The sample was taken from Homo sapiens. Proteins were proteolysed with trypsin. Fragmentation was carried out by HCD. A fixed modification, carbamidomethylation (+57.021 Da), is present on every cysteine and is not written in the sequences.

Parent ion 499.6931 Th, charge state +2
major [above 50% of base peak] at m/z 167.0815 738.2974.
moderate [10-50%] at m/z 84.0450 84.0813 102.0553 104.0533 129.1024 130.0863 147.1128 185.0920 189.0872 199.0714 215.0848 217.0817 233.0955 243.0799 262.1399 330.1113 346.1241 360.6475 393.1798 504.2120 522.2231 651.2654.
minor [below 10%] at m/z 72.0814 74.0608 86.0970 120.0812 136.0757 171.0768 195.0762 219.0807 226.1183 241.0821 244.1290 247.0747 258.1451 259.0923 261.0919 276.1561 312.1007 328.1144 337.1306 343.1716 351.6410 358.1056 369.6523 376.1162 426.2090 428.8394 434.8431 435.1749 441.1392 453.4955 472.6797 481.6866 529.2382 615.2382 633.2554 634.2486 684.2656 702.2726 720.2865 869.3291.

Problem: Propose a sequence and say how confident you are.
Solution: EMSEEMDK [very strong, 99%]

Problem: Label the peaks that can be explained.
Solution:
m/z 84.0450: Imm-E-H2O
m/z 84.0813: Imm-K-NH3
m/z 102.0553: a1
m/z 104.0533: Imm-M
m/z 129.1024: y1-H2O
m/z 130.0863: y1-NH3
m/z 147.1128: y1
m/z 189.0872: internal SE-CO
m/z 199.0714: internal SE-H2O
m/z 217.0817: internal SE
m/z 219.0807: internal MS
m/z 233.0955: a2
m/z 241.0821: internal EE-H2O
m/z 243.0799: b2-H2O
m/z 244.1290: y2-H2O
m/z 247.0747: internal MD
m/z 259.0923: internal EE
m/z 261.0919: b2
m/z 262.1399: y2
m/z 328.1144: internal SEE-H2O
m/z 330.1113: b3-H2O
m/z 346.1241: internal SEE
m/z 358.1056: internal EMD-H2O
m/z 360.6475: y6-H2O(2+)
m/z 369.6523: y6(2+)
m/z 376.1162: internal EMD
m/z 393.1798: y3
m/z 435.1749: y7(2+)
m/z 504.2120: y4-H2O
m/z 522.2231: y4
m/z 633.2554: y5-H2O
m/z 651.2654: y5
m/z 720.2865: y6-H2O
m/z 738.2974: y6

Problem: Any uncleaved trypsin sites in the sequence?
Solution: The peptide contains none.

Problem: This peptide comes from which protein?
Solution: Nesprin-1 (SYNE1, Q8NF91), residues 6428 to 6435.

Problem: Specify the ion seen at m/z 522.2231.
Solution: The ion y4 gives the peak at m/z 522.2231; it corresponds to the last 4 residues (EMDK), charge 1+.

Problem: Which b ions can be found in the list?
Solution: b2.